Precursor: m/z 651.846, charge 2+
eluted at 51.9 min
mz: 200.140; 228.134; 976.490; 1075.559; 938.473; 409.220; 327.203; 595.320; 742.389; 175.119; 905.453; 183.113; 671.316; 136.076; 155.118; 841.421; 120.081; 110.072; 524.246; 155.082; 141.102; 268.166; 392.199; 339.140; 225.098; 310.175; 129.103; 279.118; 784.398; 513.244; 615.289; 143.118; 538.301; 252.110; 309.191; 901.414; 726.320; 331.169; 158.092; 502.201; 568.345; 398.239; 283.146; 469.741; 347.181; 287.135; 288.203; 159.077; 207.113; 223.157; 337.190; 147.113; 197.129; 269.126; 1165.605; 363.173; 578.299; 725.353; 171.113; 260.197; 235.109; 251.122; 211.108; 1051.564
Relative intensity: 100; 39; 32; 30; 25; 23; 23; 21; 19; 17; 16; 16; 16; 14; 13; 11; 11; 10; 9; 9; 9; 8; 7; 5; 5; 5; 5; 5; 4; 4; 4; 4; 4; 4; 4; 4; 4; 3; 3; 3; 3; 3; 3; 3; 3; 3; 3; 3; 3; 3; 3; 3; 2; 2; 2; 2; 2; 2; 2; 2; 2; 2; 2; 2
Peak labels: y1+ 175.119 | y2+ 288.203 | y4+ 538.301 | y5+ 595.320 | y6+ 742.389 | y7+ 905.453 | y8+ 976.490 | y9+ 1075.559 | b2+ 228.134 | b3+ 327.203 | b4+ 398.239 | y1-NH3+ 158.092 | y5-NH3+ 578.299 | b2-NH3+ 211.108 | b3-H2O+ 309.191 | b3-NH3+ 310.175 | a2+ 200.140 | int(VA-CO) 143.118 | int(VA) 171.113 | int(AY-CO) 207.113 | int(AY) 235.109 | imm(F) 120.081 | imm(Y) 136.076
Hits:
  NIVAYFGSYLR (99%)
Modifications: none
Elemental formula: C62H91N15O16
Calculated mass: 1301.6768 Da
Share of listed intensity explained: 59%
Backbone bonds with an ion: 8 of 10
Likely co-fragmented peptide: ASQLYSHNLPGLFDYAR/3 at m/z 651.33, with b2+ 159.077 | b3+ 287.135 | y3+ 409.220 | y4+ 524.246 | y5+ 671.316 | y6+ 784.398 | y7+ 841.421 | b8+ 901.414 | y8+ 938.473 | y9+ 1051.564 | y10+ 1165.605

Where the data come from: Sample organism: Homo sapiens. Precursors were fragmented using HCD.